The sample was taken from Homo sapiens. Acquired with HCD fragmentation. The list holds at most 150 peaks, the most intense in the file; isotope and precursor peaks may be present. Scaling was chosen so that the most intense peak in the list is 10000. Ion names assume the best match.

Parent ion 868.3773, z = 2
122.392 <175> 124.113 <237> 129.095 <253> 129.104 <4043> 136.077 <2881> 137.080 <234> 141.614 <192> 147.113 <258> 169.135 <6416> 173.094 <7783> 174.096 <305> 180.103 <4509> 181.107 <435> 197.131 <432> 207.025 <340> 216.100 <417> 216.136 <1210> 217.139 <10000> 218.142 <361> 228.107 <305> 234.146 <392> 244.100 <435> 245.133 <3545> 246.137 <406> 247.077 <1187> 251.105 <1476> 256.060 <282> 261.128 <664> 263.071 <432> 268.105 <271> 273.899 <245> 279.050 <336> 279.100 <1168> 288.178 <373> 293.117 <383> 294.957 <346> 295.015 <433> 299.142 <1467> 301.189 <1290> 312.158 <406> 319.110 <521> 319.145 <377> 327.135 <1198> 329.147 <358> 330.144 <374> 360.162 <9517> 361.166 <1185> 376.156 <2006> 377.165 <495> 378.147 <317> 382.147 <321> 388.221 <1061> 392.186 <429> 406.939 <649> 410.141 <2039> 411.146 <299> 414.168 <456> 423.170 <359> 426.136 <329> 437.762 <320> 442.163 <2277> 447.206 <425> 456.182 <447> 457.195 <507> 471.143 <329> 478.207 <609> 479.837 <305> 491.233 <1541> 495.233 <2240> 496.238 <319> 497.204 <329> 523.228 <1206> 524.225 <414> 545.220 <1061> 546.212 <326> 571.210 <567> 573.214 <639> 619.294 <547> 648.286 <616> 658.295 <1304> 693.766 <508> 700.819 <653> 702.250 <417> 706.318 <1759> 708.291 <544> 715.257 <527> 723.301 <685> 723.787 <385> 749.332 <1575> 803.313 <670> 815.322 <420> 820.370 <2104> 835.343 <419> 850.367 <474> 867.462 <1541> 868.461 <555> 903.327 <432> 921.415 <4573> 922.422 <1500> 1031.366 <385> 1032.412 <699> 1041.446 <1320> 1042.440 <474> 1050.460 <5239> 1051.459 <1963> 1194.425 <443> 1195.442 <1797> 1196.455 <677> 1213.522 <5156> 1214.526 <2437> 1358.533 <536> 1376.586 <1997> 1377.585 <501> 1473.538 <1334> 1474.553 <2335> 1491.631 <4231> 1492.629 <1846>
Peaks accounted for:
  491.233 y4
  619.294 y5 +Q
  706.318 y6 +S
  820.370 y7 +N
  921.415 y8 +T
  1050.460 y9 +E
  1213.522 y10 +Y
  1376.586 y11 +Y
  1491.631 y12 +D
  245.133 b2 +IM
  360.162 b3 +D
  523.228 b4 +Y
  815.322 b6 +YE
  803.313 y13-NH3^2+
  1474.553 b12-H2O
  217.139 a2
  495.233 a4
  216.100 internal TN
  216.136 internal SK
  247.077 internal MD
  251.105 internal DY-CO
  279.100 internal DY
  293.117 internal YE
  299.142 internal YY-CO
  327.135 internal YY
  330.144 internal NSQ
  410.141 internal MDY
  442.163 internal DYY
  456.182 internal YYE
  571.210 internal DYYE
  136.077 imm(Y)
  137.080 imm(Y) iso1
  218.142 a2 iso1
  246.137 b2 iso1
  361.166 b3 iso1
  411.146 internal MDY iso1
  496.238 a4 iso1
  922.422 y8 iso1
  1051.459 y9 iso1
  1214.526 y10 iso1
  1377.585 y11 iso1
  1492.629 y12 iso1
Best hit: IMDYYETNSQC(+57.02)SKP, very strong, 99%
Theoretical neutral mass: 1734.7229 Da
Precursor error: +9.9 ppm
Explained intensity: 58%
Bonds covered: 9 of 13
Source protein: C-C motif chemokine 14 (CCL14, Q16627)
Location: 49-62
Order not shown by the fragments: I1-M2, C11-P14